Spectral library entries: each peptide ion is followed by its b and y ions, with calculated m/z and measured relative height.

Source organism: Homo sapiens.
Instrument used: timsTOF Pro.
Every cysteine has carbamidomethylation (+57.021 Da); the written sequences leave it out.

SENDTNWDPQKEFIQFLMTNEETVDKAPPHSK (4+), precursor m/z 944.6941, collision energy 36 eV
331.12 19 [b3+], 446.15 43 [b4+], 468.26 54 [y4+], 547.20 39 [b5+], 565.31 50 [y5+], 636.35 34 [y6+], 661.24 44 [b6+], 722.80 74 [b12++],
726.36 100 [y13++], 764.44 63 [y7+], 776.88 54 [y14++], 796.34 82 [b13++], 842.40 46 [y15++], 847.32 58 [b7+], 852.88 70 [b14++], 879.47 58 [y8+],
898.95 62 [y16++], 916.91 42 [b15++], 972.48 57 [y17++], 990.44 90 [b16++], 1036.51 48 [y18++], 1046.98 47 [b17++], 1079.58 8 [y10+], 1337.67 54 [y12+],
1444.60 22 [b12+], 1591.67 56 [b13+]

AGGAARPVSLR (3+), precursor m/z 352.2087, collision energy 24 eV
257.12 16 [b4+], 375.24 37 [y3+], 399.75 45 [y7++], 435.27 56 [y8++], 463.78 100 [y9++], 474.30 36 [y4+], 484.26 30 [b6+], 492.29 58 [y10++],
571.36 81 [y5+], 798.49 33 [y7+]

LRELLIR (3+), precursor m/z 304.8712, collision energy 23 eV
270.19 53 [b2+], 288.20 84 [y2+], 399.24 61 [b3+], 401.29 58 [y3+], 512.32 100 [b4+], 514.37 22 [y4+], 625.40 54 [b5+], 643.41 25 [y5+]

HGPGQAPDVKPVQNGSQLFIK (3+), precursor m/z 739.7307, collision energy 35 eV
239.11 48 [b5++], 260.20 27 [y2+], 349.16 23 [b4+], 407.27 33 [y3+], 477.22 35 [b5+], 520.35 47 [y4+], 542.78 41 [b11++], 548.26 100 [b6+],
592.31 35 [b12++], 615.85 53 [y11++], 656.34 25 [b13++], 679.89 31 [y12++], 713.37 48 [b14++], 729.43 35 [y13++], 735.44 17 [y6+], 760.34 58 [b8+],
785.39 46 [b16++], 792.46 41 [y7+], 835.47 68 [y15++], 849.42 46 [b17++], 859.41 23 [b9+], 870.99 23 [y16++], 905.96 53 [b18++], 906.50 17 [y8+],
963.53 48 [y18++], 979.50 48 [b19++], 987.50 28 [b10+], 1012.05 20 [y19++], 1034.56 19 [y9+], 1040.56 60 [y20++], 1084.55 21 [b11+], 1133.63 31 [y10+],
1230.68 29 [y11+]